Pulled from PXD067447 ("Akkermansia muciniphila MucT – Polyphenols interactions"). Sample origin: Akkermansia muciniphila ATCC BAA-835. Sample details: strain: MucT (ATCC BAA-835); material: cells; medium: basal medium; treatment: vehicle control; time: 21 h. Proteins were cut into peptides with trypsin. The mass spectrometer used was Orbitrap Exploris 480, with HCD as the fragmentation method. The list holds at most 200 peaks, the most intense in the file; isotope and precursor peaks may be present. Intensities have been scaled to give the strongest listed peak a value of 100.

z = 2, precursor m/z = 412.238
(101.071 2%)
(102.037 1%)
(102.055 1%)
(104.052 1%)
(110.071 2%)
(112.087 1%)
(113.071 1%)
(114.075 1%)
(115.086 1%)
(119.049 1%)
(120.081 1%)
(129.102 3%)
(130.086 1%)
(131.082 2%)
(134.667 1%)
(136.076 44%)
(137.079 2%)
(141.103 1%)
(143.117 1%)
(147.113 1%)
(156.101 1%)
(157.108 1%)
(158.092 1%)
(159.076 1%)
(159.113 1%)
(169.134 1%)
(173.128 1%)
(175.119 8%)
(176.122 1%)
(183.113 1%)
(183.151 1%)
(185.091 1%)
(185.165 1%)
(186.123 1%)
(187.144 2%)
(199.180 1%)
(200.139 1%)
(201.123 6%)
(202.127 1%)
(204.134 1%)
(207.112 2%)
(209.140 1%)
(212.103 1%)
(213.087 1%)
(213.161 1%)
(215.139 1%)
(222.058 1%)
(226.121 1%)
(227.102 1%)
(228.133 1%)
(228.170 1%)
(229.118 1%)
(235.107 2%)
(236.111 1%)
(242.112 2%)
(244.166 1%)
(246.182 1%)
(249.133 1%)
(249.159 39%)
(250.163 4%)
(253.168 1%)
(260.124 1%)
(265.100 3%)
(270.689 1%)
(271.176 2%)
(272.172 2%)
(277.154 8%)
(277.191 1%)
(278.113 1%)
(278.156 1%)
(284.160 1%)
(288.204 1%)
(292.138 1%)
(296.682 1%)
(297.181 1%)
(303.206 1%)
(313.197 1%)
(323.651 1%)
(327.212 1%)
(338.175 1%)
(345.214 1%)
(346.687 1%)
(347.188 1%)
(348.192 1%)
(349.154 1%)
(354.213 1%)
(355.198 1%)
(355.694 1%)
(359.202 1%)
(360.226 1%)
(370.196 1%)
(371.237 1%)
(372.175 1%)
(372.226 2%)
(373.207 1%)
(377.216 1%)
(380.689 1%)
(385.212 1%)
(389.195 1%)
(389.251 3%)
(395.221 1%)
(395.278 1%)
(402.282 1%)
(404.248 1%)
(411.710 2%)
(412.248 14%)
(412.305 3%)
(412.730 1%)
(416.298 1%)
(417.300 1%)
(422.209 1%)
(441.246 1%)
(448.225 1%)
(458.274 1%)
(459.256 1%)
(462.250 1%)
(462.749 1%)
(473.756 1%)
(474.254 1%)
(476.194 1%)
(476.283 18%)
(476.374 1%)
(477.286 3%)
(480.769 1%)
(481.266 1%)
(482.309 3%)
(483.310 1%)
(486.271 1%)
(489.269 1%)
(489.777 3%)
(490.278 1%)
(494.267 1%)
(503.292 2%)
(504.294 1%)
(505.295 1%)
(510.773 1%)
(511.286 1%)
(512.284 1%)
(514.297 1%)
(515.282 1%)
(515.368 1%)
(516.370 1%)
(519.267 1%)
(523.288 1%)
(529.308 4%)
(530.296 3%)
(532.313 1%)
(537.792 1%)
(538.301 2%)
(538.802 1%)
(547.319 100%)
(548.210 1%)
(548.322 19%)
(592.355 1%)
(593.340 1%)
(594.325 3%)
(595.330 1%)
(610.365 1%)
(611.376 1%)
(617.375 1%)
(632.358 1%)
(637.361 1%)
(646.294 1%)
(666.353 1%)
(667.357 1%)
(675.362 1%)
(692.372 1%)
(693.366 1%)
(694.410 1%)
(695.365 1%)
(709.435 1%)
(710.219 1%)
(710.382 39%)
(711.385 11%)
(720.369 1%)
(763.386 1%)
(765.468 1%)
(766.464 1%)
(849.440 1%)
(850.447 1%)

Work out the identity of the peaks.
y1 +R (175.119), y2 +L (288.204), y3 +T (389.251), y4 +S (476.283), y5 +A (547.319), y6 +Y (710.382), y6²⁺ (355.694), b2 +LY (277.154), b3 +A (348.192), y1-H2O (157.108), y1-NH3 (158.092), y2-NH3 (271.176), y3-H2O (371.237), y3-NH3 (372.226), y4-H2O (458.274), y4-NH3 (459.256), y5-H2O (529.308), y5-NH3 (530.296), y6-H2O (692.372), y6-H2O²⁺ (346.687), a2 (249.159), int(AS-CO) (131.082), int(AS) (159.076), int(TL-CO) (187.144), int(YA-CO) (207.112), int(TL) (215.139), int(YA) (235.107), int(AST-H2O) (242.112), int(AST) (260.124), int(ASTL) (373.207), immonium R-NH3 (112.087), immonium Y (136.076), immonium Y iso1 (137.079), y1 iso1 (176.122), int(YA) iso1 (236.111), a2 iso1 (250.163), b2 iso1 (278.156), y4 iso1 (477.286), y5 iso1 (548.322), y6 iso1 (711.385)

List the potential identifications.
LYASTLR [0.99]

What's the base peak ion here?
Peak m/z 547.319 -> y5: the last 5 residues (ASTLR), charge 1+.